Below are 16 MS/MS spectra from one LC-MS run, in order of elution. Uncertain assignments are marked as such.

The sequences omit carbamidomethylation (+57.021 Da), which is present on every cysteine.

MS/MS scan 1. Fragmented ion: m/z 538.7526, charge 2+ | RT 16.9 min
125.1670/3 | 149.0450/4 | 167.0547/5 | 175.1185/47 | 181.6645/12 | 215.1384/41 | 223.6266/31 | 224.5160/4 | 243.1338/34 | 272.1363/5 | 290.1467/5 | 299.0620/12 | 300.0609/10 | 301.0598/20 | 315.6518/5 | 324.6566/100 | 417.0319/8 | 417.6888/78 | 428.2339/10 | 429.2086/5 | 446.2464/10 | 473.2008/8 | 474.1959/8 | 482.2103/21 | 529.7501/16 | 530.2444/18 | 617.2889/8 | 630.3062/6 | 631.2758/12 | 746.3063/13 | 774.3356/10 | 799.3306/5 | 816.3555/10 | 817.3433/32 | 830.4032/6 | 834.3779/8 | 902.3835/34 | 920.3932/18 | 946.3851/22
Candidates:
- IEADSDRDR - 0.95
Fragment annotation: 175.1185 = y1; 215.1384 = a2; 243.1338 = b2; 272.1363 = y2-H2O; 290.1467 = y2; 315.6518 = y5-H2O^2+; 324.6566 = y5^2+; 417.6888 = y7^2+; 428.2339 = y3-H2O; 446.2464 = y3; 473.2008 = y8-H2O^2+; 474.1959 = internal-DSDR; 482.2103 = y8^2+; 529.7501 = precursor-H2O^2+; 631.2758 = y5-NH3; 746.3063 = y6-NH3; 816.3555 = y7-H2O; 817.3433 = y7-NH3; 834.3779 = y7; 902.3835 = b8; 946.3851 = y8-NH3

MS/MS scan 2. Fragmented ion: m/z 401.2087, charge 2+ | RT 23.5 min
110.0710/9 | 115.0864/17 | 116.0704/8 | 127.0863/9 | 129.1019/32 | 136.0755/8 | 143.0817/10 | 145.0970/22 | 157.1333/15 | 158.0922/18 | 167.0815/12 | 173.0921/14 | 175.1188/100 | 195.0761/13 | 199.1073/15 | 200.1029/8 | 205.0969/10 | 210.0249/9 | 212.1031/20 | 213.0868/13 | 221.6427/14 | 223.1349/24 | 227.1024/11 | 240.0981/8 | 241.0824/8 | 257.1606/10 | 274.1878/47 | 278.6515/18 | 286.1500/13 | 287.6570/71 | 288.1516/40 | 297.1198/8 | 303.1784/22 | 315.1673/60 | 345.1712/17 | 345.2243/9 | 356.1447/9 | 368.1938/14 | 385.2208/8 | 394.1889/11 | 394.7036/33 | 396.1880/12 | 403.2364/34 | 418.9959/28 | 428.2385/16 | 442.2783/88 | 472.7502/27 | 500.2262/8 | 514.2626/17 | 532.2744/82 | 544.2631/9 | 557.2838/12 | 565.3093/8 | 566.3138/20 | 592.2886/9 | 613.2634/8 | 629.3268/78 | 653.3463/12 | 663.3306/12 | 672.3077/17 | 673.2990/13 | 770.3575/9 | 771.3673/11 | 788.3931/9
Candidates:
- ATPEEVR - 0.85
Fragment annotation: 145.0970 = a2; 158.0922 = y1-NH3; 173.0921 = b2; 175.1188 = y1; 257.1606 = y2-NH3; 274.1878 = y2; 315.1673 = y5^2+; 356.1447 = internal-PEE; 385.2208 = y3-H2O; 514.2626 = y4-H2O; 532.2744 = y4; 629.3268 = y5

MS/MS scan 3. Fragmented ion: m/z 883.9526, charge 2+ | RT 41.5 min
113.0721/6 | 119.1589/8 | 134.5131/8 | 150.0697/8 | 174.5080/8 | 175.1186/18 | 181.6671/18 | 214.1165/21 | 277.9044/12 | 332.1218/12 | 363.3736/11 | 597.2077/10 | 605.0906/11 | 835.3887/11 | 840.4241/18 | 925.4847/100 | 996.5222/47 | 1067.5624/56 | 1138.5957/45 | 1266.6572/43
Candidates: no confident match

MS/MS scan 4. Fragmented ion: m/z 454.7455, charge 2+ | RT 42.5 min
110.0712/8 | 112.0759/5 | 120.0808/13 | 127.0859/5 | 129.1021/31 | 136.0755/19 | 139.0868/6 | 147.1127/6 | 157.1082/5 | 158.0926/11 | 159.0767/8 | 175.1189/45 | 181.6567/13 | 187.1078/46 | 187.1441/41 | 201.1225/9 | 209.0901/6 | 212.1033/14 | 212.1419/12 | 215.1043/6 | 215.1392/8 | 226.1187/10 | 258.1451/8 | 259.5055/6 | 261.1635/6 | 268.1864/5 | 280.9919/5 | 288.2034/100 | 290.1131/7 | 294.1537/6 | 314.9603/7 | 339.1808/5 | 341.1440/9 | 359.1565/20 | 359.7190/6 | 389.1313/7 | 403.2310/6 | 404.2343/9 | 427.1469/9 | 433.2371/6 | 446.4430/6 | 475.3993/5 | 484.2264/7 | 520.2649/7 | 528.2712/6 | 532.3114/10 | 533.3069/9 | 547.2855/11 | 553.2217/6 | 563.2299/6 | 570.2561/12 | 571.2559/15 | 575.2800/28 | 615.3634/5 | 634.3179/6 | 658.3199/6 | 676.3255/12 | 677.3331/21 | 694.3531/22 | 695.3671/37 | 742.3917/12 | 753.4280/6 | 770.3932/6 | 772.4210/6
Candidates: not identified
Several fragments fit a peptide of similar m/z: DKDPNLTGDDIR (3+, m/z 453.56): 175.1189 = y1; 288.2034 = y2; 359.1565 = b3; 403.2310 = y3; 570.2561 = b5; 575.2800 = y5; 676.3255 = y6

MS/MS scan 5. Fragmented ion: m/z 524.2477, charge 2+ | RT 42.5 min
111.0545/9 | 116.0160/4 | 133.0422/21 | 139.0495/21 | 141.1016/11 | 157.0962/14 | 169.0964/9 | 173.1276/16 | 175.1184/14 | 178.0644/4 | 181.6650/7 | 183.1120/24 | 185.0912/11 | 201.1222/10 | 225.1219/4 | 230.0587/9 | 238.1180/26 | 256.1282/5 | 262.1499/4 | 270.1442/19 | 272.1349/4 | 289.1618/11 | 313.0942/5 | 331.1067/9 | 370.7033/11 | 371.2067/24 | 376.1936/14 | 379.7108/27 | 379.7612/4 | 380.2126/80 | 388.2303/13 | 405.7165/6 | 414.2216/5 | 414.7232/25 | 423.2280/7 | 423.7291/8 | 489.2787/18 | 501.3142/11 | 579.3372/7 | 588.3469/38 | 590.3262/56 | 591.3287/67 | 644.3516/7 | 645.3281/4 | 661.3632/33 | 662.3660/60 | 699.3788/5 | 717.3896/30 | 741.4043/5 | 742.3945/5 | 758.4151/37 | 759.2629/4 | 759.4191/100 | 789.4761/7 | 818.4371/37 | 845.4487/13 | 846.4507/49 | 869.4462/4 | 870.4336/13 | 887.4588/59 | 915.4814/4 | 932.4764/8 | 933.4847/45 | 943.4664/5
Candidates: unidentified
Several fragments fit a peptide of similar m/z: LSSPATLNSR (2+, m/z 523.28): 175.1184 = y1; 201.1222 = b2; 262.1499 = y2; 376.1936 = y3; 489.2787 = y4; 590.3262 = y5; 661.3632 = y6; 758.4151 = y7; 845.4487 = y8; 932.4764 = y9

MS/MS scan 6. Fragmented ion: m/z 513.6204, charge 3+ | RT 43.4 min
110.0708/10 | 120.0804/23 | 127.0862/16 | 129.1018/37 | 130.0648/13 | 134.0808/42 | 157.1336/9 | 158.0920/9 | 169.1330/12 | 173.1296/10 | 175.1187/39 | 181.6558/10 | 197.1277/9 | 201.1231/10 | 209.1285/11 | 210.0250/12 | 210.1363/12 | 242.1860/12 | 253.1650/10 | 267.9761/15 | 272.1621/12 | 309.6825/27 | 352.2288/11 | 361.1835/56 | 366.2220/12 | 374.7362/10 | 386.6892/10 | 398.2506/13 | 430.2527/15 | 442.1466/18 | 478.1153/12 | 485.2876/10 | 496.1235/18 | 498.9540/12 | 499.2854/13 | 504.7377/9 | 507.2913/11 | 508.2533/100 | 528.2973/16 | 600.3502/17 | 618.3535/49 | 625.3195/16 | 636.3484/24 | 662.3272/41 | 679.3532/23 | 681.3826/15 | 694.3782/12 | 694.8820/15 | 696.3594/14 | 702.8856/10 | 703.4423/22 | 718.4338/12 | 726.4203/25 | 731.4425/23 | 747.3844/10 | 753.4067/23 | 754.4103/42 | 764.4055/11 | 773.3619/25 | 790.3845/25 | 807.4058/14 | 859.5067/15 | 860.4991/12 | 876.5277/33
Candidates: no peptide assigned

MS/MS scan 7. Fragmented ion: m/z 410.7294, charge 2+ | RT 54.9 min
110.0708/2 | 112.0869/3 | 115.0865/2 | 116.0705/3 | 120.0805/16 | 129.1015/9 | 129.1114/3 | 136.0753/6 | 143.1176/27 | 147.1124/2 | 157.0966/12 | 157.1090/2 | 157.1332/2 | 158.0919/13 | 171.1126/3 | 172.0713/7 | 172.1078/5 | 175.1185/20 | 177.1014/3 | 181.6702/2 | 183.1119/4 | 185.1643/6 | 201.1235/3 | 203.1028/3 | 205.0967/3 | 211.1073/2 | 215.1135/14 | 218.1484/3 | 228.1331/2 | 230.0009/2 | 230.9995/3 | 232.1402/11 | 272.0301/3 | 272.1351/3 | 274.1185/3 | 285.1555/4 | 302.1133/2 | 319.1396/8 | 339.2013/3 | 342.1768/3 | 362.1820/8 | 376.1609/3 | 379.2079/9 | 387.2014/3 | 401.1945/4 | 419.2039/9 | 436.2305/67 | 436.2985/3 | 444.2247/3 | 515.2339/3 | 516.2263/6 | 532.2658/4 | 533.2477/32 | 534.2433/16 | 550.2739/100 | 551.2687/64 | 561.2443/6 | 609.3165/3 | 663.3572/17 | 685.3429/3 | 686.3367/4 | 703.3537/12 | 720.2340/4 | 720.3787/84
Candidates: unknown
Several fragments fit a peptide of similar m/z: VGINGFGR (2+, m/z 410.23): 157.0966 = b2; 175.1185 = y1; 232.1402 = y2; 379.2079 = y3; 436.2305 = y4; 550.2739 = y5; 663.3572 = y6; 720.3787 = y7

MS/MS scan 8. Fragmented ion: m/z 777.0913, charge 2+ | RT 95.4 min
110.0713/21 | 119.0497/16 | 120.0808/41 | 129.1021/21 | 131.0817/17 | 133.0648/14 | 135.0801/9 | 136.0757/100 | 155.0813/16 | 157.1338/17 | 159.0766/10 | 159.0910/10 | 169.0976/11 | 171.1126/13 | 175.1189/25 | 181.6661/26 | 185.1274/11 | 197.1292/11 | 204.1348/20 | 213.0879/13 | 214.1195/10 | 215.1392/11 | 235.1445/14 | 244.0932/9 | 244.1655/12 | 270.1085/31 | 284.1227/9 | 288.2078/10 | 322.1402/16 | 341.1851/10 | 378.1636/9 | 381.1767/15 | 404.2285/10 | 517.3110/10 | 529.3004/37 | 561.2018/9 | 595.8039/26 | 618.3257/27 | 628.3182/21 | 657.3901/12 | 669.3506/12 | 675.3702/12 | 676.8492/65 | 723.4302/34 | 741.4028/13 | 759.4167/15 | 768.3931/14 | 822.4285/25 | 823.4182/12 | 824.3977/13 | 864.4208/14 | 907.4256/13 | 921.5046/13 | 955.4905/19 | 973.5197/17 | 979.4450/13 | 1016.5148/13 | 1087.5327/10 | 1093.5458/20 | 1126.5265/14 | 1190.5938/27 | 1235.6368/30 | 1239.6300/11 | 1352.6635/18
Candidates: no confident match

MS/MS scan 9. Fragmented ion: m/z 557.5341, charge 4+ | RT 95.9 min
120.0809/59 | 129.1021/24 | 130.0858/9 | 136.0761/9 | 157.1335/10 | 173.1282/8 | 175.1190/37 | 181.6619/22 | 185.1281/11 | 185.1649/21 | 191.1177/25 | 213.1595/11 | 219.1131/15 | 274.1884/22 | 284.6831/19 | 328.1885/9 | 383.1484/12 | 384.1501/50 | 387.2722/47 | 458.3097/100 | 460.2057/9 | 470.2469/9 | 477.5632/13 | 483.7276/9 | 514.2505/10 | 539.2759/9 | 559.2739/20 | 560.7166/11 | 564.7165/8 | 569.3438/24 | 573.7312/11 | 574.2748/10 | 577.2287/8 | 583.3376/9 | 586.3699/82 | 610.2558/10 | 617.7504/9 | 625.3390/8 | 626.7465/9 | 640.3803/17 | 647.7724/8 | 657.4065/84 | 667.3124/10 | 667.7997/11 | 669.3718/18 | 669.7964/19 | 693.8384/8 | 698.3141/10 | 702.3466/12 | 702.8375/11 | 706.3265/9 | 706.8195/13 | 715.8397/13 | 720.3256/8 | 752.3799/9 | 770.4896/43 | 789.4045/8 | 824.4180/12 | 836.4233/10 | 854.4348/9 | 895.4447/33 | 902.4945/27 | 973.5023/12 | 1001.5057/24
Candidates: unassigned

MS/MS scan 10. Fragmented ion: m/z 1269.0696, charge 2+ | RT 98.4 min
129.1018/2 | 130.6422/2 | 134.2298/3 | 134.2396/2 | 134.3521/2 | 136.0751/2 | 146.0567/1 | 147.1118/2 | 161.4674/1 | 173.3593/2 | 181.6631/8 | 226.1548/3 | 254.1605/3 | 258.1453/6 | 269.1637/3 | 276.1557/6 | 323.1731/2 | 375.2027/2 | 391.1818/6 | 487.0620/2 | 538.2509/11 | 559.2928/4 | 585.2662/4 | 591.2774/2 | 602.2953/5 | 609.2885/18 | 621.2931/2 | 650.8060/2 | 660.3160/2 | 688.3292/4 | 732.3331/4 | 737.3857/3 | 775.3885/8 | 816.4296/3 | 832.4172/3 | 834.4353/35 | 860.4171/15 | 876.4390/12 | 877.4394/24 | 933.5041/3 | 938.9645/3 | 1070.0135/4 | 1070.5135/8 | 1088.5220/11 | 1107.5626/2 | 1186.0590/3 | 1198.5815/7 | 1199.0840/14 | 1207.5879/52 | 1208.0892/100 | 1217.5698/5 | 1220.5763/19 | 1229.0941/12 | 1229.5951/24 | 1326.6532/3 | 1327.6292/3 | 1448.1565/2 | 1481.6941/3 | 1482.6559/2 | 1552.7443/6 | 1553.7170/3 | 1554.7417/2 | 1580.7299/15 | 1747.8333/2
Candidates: no reliable match

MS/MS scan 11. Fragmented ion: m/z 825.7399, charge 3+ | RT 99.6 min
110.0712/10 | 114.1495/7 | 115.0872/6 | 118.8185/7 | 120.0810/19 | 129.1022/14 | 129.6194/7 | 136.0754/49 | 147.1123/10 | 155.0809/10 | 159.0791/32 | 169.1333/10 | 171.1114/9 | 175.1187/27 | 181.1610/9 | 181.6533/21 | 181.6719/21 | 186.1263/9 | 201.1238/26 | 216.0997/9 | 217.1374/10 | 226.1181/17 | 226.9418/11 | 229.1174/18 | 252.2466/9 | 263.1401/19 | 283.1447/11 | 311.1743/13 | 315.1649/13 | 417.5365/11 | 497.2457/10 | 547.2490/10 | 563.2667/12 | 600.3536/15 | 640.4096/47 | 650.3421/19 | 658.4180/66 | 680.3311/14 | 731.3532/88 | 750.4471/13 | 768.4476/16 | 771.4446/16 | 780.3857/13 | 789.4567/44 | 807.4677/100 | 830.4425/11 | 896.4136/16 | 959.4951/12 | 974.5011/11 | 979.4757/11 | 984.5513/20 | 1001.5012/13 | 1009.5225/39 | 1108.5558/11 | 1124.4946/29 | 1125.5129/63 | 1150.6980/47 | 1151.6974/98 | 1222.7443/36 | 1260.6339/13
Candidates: unidentified

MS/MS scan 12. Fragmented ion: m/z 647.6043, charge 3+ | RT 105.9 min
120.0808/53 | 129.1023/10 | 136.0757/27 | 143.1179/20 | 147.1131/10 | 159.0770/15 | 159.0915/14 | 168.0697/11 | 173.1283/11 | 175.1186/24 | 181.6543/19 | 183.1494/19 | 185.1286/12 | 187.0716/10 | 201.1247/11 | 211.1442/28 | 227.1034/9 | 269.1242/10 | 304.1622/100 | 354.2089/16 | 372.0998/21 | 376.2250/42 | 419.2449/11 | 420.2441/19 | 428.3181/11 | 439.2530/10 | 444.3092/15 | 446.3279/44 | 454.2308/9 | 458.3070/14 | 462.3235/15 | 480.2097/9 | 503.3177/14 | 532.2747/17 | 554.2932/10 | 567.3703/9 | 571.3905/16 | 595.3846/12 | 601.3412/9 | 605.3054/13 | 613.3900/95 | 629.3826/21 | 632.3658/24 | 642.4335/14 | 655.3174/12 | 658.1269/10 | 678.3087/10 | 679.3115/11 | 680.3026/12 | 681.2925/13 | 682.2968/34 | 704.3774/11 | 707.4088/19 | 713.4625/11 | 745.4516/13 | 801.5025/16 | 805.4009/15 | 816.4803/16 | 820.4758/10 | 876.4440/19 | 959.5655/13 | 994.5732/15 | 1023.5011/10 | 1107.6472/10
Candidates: no confident match

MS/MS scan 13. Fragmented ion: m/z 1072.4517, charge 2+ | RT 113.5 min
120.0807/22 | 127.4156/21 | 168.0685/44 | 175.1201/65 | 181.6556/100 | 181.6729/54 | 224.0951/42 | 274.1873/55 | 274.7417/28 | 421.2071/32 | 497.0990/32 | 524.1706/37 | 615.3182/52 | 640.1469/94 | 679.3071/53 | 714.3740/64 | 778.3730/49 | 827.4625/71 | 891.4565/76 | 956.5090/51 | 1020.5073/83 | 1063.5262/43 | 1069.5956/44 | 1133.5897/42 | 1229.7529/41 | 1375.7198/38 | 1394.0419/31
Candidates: no reliable match

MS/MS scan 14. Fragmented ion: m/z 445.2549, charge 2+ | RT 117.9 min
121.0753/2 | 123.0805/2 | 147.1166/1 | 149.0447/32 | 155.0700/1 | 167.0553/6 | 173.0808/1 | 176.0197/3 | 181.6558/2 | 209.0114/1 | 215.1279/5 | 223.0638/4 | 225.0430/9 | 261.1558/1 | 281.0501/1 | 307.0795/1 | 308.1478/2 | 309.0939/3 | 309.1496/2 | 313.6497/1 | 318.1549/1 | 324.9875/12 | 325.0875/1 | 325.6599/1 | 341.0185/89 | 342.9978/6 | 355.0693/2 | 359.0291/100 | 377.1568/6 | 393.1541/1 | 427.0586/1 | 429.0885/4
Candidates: no confident match

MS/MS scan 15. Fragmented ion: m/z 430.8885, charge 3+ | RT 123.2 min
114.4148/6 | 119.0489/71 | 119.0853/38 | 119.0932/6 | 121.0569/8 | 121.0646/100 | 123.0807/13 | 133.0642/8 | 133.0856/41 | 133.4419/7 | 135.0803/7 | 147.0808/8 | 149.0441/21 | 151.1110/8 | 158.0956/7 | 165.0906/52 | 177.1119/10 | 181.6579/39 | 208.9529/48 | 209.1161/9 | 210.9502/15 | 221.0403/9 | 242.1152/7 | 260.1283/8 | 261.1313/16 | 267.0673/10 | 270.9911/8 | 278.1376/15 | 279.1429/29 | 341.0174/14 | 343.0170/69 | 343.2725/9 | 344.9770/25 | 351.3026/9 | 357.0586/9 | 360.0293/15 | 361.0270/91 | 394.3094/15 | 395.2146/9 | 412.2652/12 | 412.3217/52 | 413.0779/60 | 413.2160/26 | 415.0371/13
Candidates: unassigned

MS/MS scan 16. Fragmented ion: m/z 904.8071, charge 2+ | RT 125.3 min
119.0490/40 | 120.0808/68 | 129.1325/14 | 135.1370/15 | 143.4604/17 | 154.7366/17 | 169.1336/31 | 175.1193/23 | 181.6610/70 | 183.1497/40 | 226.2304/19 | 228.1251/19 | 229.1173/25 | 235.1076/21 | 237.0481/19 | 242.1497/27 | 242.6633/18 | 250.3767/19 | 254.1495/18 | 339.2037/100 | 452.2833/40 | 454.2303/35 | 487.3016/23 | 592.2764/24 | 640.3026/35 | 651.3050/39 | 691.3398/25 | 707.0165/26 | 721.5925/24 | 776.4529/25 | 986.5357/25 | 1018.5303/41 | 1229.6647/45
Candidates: no reliable match

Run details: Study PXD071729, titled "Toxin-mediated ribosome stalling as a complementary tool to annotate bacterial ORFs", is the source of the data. Sample from Mycobacterium tuberculosis H37Rv. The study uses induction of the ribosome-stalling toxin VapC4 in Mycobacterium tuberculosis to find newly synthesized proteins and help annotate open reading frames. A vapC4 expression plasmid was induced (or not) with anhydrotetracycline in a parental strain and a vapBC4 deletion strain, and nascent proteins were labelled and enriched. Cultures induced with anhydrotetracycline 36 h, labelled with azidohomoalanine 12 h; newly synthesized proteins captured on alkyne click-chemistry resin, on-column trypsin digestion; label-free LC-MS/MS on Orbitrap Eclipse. Digestion enzyme: trypsin. Mass spectrometer used: Orbitrap Eclipse.